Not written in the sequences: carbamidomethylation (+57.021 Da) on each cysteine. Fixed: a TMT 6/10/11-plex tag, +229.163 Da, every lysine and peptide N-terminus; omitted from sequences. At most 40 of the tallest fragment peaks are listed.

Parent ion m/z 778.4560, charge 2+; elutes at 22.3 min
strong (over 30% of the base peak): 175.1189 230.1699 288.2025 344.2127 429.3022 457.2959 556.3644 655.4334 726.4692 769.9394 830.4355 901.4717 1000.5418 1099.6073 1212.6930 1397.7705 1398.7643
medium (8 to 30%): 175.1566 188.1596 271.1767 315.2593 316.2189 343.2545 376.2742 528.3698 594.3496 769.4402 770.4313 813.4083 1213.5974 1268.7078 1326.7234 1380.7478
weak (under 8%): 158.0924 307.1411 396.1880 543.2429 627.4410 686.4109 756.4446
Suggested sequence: NLVVAPGTSAELR
Reliability: confident
Precursor error: +2.7 ppm
Intensity explained: 81%
Backbone bonds with an ion: 7 of 12
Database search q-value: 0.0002
Precursor neutral mass: 1554.897 Da
Annotation:
ion	m/z
y1-NH3	158.0924
y1	175.1189
cleaved tag	230.1699
y2-NH3	271.1767
y2	288.2025
a1	316.2189
b1	344.2127
a2	429.3022
b2	457.2959
a3	528.3698
int. PGTSAE	543.2429
b3	556.3644
a4	627.4410
b4	655.4334
b5	726.4692
parent-H2O++	769.4402
parent-NH3++	769.9394
y8-NH3	813.4083
y8	830.4355
y9	901.4717
y10	1000.5418
y11	1099.6073
y12	1212.6930
b11	1268.7078

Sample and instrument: The sample was prepared from Gallus gallus. The study examines how reticuloendotheliosis virus infection changes the proteome of the chicken bursa of Fabricius over time. Uninfected control chickens were compared with chickens 7, 14, 21 and 28 days after intraperitoneal infection, three chickens per group, using TMT labelling with all groups pooled in each multiplexed set. Recorded for this sample: strain: specific-pathogen-free chicken; material: bursa of Fabricius; fraction: 5. Enzymatic digestion was performed using trypsin. The instrument in this experiment was Q Exactive Plus; ions were fragmented by HCD.